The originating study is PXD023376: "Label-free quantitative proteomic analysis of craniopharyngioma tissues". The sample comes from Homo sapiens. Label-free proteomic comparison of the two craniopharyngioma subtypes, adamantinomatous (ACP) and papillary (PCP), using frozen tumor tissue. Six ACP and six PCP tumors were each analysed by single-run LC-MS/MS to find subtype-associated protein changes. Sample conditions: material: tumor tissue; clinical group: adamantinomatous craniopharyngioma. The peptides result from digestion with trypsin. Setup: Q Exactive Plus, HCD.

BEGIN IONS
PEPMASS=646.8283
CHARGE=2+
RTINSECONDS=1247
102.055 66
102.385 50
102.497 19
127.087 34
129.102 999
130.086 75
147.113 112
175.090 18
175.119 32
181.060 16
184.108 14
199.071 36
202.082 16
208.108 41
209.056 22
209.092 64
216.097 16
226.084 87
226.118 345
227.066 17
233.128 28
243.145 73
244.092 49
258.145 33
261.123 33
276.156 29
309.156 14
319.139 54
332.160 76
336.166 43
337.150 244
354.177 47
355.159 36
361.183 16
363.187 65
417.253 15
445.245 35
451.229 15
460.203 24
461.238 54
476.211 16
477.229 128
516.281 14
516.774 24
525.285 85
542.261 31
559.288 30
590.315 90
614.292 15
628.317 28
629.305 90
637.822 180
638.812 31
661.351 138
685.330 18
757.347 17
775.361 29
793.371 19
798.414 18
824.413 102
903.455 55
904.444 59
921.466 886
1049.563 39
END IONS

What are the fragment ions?
- a1, 102.055
- y1-H2O, 129.102
- y1-NH3, 130.086
- y1, 147.113
- int NS, 202.082
- a2, 216.097
- b2-H2O, 226.084
- b2-NH3, 227.066
- int PY-CO, 233.128
- int NK, 243.145
- b2, 244.092
- y2-H2O, 258.145
- int PY, 261.123
- y2, 276.156
- int PYA, 332.160
- b3-H2O, 354.177
- b3-NH3, 355.159
- y3, 363.187
- int PYAL, 445.245
- b4-H2O, 451.229
- y4-NH3, 460.203
- y8++, 461.238
- y4, 477.229
- y9-H2O++, 516.281
- y9-NH3++, 516.774
- y9++, 525.285
- int PYALN, 559.288
- y5, 590.315
- b5-H2O, 614.292
- p-H2O++, 637.822
- y6, 661.351
- b6-H2O, 685.330
- b7-H2O, 798.414
- y7, 824.413
- y8-H2O, 903.455
- y8-NH3, 904.444
- y8, 921.466
- y9, 1049.563

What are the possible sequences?
ENKPYALNSEK (very high)

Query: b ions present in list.
b2.